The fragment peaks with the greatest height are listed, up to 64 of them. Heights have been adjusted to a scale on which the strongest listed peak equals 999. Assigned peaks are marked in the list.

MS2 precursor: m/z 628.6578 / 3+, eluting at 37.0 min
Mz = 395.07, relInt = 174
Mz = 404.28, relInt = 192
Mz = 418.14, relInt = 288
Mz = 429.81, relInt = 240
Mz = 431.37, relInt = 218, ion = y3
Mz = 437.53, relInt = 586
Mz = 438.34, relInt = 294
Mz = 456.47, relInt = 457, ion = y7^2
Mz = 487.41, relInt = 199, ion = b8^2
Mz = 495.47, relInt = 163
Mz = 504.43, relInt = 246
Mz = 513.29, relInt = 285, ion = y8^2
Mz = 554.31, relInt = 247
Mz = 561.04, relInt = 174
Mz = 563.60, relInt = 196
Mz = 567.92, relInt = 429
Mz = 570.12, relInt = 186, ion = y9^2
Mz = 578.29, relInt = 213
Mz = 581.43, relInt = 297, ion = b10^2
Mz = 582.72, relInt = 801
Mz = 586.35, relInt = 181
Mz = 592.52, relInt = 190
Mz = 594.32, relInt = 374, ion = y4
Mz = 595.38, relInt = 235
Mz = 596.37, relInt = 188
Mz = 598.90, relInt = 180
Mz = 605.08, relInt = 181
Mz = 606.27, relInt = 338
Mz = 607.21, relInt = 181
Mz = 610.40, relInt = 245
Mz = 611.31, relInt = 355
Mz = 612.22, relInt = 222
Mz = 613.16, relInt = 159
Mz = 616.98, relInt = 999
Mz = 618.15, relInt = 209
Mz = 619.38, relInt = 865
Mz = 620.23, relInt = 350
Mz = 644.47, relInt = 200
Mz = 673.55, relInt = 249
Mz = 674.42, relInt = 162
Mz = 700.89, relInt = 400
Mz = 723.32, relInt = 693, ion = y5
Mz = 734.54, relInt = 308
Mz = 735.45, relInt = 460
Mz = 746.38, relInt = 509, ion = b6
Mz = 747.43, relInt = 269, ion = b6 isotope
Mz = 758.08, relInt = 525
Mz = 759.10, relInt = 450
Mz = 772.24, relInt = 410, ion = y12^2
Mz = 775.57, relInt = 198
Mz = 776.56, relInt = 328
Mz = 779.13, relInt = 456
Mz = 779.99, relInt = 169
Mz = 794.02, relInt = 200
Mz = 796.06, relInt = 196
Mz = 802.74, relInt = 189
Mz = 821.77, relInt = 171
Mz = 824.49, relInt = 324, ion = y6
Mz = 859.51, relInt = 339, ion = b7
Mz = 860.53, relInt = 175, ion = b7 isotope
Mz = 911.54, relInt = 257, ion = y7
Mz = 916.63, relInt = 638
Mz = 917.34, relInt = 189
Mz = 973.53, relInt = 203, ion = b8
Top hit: LARFEELNSTEYQKR (99%)
Modified residues: none; Theoretical neutral mass: 1882.9537 Da; Backbone bonds with an ion: 8 of 14; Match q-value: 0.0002; Observed mass: 1882.952 Da

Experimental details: Proteolysis: trypsin. MS instrument: LTQ Orbitrap Elite | fragmentation: CID. Fragment m/z values are accurate only to about 0.5.